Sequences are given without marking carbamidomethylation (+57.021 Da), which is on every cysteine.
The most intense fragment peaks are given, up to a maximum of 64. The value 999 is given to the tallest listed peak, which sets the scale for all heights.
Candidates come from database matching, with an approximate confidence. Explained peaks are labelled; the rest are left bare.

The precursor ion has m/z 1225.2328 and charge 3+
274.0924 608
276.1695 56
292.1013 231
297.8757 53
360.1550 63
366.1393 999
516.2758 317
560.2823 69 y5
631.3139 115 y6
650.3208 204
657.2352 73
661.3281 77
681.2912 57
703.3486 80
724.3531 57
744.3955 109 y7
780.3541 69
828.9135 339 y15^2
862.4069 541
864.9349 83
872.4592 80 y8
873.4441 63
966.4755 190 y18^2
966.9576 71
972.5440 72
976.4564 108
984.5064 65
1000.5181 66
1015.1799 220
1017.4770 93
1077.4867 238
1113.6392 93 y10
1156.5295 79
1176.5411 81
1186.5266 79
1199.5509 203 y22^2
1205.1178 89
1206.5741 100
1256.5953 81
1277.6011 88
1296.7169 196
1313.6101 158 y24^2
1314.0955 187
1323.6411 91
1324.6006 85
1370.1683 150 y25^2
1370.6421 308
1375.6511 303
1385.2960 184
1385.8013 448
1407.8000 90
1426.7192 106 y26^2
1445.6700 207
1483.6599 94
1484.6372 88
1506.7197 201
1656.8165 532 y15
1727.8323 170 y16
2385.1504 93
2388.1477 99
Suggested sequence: GDQDATM[Oxidation]SILDISM[Oxidation]MTGFAPDTDDLKQLANGVDR
Posterior probability: 50%
Lower-ranked matches: GDQDATM[Oxidation]SILDISMM[Oxidation]TGFAPDTDDLKQLANGVDR (40%)
The peaks do not settle the modification site.
From protein: Complement C3 (C3, P01024)

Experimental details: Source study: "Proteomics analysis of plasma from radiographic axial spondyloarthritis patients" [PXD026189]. The sample originates from Homo sapiens. The sample: material: depleted plasma; time: baseline; treatment: none (pre-treatment); clinical group: axial spondyloarthritis, responder. The digesting enzyme was trypsin. The instrument used was Q Exactive HF.